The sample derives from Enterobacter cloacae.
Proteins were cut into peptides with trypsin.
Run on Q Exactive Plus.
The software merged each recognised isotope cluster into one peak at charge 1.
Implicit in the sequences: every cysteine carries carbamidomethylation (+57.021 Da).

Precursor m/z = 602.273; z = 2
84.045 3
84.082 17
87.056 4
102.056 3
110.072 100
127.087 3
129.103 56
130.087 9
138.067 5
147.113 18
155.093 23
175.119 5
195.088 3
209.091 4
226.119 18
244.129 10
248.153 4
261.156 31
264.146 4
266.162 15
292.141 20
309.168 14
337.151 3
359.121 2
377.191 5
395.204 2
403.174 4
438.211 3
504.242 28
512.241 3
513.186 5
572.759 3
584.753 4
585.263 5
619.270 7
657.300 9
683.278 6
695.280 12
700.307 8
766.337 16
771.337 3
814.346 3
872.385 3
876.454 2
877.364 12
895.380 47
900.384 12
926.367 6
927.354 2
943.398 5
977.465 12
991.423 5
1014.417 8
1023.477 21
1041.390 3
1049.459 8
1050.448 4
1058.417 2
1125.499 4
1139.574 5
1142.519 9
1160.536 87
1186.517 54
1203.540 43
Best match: unidentified